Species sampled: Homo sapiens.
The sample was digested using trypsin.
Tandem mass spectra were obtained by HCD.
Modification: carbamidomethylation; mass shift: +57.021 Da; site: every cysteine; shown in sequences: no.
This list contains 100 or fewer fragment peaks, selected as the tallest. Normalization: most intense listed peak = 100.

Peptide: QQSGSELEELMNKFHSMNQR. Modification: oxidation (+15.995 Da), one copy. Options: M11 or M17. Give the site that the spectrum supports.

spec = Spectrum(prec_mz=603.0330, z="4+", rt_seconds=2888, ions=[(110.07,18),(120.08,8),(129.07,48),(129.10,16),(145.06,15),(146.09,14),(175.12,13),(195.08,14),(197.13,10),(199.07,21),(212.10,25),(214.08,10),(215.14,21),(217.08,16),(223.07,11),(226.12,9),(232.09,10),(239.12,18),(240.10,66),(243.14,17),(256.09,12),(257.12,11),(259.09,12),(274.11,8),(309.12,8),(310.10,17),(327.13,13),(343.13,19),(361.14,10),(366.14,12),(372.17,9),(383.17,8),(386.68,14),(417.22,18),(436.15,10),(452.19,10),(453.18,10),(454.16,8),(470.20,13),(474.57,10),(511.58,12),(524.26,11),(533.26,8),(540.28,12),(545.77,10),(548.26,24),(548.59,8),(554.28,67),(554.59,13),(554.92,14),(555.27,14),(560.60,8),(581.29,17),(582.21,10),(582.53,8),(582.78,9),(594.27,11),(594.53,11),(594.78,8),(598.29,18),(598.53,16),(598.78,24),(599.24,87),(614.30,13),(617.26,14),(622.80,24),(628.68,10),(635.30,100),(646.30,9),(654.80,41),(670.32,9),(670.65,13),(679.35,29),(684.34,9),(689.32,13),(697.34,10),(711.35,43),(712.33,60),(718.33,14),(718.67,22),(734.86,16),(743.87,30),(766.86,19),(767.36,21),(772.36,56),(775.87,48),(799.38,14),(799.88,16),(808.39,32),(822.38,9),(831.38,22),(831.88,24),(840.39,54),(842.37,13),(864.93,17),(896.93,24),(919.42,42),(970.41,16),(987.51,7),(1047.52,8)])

When tested against y(5) at 635.30, y(6) at 772.36 and y(7) at 919.42, the placement at M11 holds and the placement at M17 does not. Assigned site M11: QQSGSELEELM(ox)NKFHSMNQR.

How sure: 99%
Assignments:
  110.07 immonium H
  120.08 immonium F
  145.06 internal SG
  175.12 y(1)
  199.07 internal SE-H2O
  214.08 internal SGS-H2O
  215.14 internal EL-CO
  217.08 internal SE
  232.09 internal SGS
  239.12 b(2)-H2O
  240.10 b(2)-NH3
  243.14 internal EL
  256.09 internal GSE-H2O
  257.12 b(2)
  259.09 internal EE
  274.11 internal GSE
  327.13 b(3)-NH3
  361.14 internal SGSE
  383.17 b(4)-H2O
  386.68 y(6)²⁺
  417.22 y(3)
  470.20 b(5)-H2O
  474.57 y(11)³⁺
  524.26 y(8)²⁺
  548.26 y(4)
  560.60 y(13)³⁺
  581.29 y(9)²⁺
  598.29 y(14)³⁺
  598.53 prec-H2O⁴⁺
  598.78 prec-NH3⁴⁺
  599.24 b(6)-H2O
  617.26 b(6)
  622.80 y(10)-CH4SO²⁺
  635.30 y(5)
  654.80 y(10)²⁺
  670.32 y(16)³⁺
  670.65 y(16)³⁺ iso1
  679.35 y(11)-CH4SO²⁺
  689.32 y(17)³⁺
  711.35 y(11)²⁺
  712.33 b(7)-H2O
  718.33 y(18)³⁺
  718.67 y(18)³⁺ iso1
  743.87 y(12)-CH4SO²⁺
  766.86 y(12)-H2O²⁺
  767.36 y(12)-NH3²⁺
  772.36 y(6)
  775.87 y(12)²⁺
  808.39 y(13)-CH4SO²⁺
  831.38 y(13)-H2O²⁺
  831.88 y(13)-NH3²⁺
  840.39 y(13)²⁺
  864.93 y(14)-CH4SO²⁺
  896.93 y(14)²⁺
  919.42 y(7)
  970.41 b(9)-H2O
  1047.52 y(8)